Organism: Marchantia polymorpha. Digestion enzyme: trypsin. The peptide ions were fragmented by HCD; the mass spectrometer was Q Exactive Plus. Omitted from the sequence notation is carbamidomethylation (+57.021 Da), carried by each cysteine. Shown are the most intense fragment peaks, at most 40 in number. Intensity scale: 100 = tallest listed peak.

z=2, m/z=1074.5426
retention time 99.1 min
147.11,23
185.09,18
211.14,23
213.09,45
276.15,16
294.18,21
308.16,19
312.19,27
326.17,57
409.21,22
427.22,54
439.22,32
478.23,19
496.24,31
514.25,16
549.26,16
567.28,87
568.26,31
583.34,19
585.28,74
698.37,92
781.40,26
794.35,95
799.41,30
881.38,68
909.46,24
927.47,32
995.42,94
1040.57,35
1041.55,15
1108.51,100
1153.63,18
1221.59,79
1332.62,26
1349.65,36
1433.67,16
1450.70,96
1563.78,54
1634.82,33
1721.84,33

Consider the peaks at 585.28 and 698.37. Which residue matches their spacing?
The gap amounts to 113.09; the matching residue is leucine or isoleucine (L/I) at residue mass 113.08.

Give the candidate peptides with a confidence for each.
{"DPLTSALTQLLNSPEEYEK": "almost certain"}

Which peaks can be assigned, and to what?
147.11 = y1 | 185.09 = a2 | 211.14 = int(PL) | 213.09 = b2 | 276.15 = y2 | 294.18 = int(PLT-H2O) | 308.16 = b3-H2O | 312.19 = int(PLT) | 326.17 = b3 | 409.21 = b4-H2O | 427.22 = b4 | 439.22 = y3 | 496.24 = b5-H2O | 514.25 = b5 | 567.28 = b6-H2O | 568.26 = y4 | 583.34 = int(PLTSAL) | 585.28 = b6 | 698.37 = b7 | 781.40 = b8-H2O | 794.35 = y6 | 799.41 = b8 | 881.38 = y7 | 909.46 = b9-H2O | 927.47 = b9 | 995.42 = y8 | 1108.51 = y9 | 1153.63 = b11 | 1221.59 = y10 | 1332.62 = y11-NH3 | 1349.65 = y11 | 1433.67 = y12-NH3 | 1450.70 = y12 | 1563.78 = y13 | 1634.82 = y14 | 1721.84 = y15